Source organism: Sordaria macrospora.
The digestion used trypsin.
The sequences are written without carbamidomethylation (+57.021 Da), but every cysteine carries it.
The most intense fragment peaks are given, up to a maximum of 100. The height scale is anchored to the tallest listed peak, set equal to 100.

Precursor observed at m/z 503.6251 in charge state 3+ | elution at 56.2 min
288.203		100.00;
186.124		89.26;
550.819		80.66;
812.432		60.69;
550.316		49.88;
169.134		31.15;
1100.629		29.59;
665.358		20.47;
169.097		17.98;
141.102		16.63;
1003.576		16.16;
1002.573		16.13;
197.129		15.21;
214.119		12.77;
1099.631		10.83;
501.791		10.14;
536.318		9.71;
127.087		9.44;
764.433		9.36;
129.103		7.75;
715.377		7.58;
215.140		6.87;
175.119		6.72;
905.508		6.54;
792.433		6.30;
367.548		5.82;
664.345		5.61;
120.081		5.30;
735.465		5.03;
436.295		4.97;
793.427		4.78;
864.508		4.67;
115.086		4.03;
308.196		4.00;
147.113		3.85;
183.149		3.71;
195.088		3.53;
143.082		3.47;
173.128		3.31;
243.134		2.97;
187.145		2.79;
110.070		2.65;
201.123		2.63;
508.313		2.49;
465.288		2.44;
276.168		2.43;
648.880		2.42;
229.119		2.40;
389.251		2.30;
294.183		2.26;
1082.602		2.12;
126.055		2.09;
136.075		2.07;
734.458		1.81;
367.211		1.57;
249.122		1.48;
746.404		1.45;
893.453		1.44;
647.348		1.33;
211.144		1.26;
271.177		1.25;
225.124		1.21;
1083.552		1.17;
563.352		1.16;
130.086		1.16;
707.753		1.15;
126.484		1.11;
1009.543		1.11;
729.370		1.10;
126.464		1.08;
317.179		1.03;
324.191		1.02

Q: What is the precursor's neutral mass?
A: 1507.853 Da = 3 × (m/z − 1.00728).

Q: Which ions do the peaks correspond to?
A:
175.119: y1 +R
288.203: y2 +I
664.345: y5 +NFD
792.433: y6 +K
1002.573: y8 +PL
501.791: y8++
1099.631: y9 +P
550.316: y9++
214.119: b2 +NV
271.177: y2-NH3
1082.602: y9-NH3
186.124: a2
169.134: VP-CO internal
183.149: PL-CO internal
197.129: VP internal
201.123: DI-CO internal
211.144: PL internal
229.119: DI internal
294.183: PVP internal
308.196: PPL internal
436.295: PPLK internal
715.377: PLKNFD internal
120.081: Imm-F
1003.576: y8 M+1

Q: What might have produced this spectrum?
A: NVPVPPLKNFDIR, 0.99

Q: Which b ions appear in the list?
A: b2.

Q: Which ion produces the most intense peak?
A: m/z 288.203, ion y2, the last 2 residues (IR), charge 1+.

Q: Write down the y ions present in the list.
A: y1, y2, y5, y6, y8 and y9.